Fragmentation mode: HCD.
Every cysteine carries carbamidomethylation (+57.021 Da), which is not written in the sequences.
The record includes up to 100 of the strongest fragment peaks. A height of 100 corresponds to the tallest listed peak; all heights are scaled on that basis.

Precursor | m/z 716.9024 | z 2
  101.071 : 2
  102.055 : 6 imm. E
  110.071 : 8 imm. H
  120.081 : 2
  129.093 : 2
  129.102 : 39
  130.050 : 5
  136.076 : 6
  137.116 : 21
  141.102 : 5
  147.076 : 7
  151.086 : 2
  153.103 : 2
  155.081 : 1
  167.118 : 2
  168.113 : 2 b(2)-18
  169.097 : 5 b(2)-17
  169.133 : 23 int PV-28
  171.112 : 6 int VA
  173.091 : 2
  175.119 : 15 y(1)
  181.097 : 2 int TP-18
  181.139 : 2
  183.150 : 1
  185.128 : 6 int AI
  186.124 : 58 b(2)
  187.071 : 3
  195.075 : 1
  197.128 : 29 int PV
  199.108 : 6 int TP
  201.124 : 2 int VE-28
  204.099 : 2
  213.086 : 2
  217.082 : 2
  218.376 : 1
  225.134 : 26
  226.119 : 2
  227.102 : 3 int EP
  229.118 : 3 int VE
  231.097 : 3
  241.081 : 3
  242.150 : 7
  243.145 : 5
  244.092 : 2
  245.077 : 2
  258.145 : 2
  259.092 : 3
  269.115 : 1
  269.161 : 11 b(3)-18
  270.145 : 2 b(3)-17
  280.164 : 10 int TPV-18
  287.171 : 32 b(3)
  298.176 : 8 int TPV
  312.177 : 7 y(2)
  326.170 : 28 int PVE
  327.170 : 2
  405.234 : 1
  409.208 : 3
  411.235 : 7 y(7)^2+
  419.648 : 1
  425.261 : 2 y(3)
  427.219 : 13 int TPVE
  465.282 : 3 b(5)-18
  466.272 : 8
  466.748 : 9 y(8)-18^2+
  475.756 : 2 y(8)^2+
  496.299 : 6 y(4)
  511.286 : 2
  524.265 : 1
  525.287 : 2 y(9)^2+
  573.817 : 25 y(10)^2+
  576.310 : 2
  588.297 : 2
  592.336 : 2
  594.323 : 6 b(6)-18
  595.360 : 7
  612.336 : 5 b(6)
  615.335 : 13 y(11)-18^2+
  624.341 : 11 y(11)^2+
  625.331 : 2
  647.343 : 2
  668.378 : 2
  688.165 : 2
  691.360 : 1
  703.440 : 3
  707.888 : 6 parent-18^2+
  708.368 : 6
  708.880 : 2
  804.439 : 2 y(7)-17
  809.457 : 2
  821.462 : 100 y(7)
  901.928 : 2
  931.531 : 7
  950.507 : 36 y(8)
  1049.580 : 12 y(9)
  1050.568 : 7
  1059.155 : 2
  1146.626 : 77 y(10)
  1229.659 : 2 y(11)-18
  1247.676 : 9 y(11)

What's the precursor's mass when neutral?
(m/z − 1.00728) × 2 = 1431.790 Da.

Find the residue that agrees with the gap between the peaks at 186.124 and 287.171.
The residue matching the gap of 101.047 is threonine (T), residue mass 101.048.

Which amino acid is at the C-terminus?
The residue is arginine (R).

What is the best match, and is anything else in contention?
GKTPVEPEVAIHR - very high

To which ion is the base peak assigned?
Ion: y(7). m/z: 821.462. Corresponds to the last 7 residues (PEVAIHR), charge 1+.

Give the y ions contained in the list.
y1, y2, y3, y4, y7, y8, y9, y10 and y11.

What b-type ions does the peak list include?
b2, b3 and b6.

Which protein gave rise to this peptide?
Small ribosomal subunit protein uS10 (RPS20, P60866), residues 7 to 19.